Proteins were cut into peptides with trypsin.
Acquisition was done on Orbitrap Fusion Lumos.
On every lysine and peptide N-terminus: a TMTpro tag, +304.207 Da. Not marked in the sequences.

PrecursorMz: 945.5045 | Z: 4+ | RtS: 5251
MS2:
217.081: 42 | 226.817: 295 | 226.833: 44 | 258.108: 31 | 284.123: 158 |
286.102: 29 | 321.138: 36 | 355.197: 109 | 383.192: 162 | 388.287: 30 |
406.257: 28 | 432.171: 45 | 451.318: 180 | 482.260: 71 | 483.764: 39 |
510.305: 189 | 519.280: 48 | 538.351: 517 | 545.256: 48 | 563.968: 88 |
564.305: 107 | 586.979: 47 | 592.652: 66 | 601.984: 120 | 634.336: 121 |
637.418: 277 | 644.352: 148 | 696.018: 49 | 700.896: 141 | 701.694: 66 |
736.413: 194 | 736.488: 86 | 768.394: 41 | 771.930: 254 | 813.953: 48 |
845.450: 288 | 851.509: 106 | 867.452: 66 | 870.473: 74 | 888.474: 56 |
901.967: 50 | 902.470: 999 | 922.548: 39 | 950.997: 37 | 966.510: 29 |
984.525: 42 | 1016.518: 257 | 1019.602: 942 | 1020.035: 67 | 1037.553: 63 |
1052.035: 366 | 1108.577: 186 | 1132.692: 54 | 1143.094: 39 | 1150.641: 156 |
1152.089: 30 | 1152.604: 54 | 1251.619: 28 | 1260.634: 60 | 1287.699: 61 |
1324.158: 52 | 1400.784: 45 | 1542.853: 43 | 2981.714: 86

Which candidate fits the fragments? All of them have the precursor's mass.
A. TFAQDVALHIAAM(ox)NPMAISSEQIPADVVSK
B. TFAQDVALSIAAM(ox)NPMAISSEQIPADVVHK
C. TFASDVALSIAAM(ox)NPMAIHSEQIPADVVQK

The answer is A.

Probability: 99%
Marked peaks: 217.081 -> internal-SE; 258.108 -> internal-EQ; 284.123 -> internal-PAD; 383.192 -> internal-PADV; 406.257 -> b1; 432.171 -> internal-SSEQ; 451.318 -> y1; 482.260 -> internal-PADVV; 510.305 -> y7^2+; 538.351 -> y2; 637.418 -> y3; 644.352 -> b9^2+; 700.896 -> b10^2+; 736.413 -> b11^2+; 736.488 -> y4; 771.930 -> b12^2+; 845.450 -> b13^2+; 851.509 -> y5; 867.452 -> b5; 902.470 -> b14^2+; 922.548 -> y6; 950.997 -> b15^2+; 966.510 -> b6; 1016.518 -> b16^2+; 1019.602 -> y7; 1037.553 -> b7; 1052.035 -> b17^2+; 1108.577 -> b18^2+; 1132.692 -> y8; 1143.094 -> b19-H2O^2+; 1150.641 -> b8; 1152.089 -> b19^2+; 1251.619 -> b21-NH3^2+; 1287.699 -> b9; 1324.158 -> b22^2+; 1400.784 -> b10; 1542.853 -> b12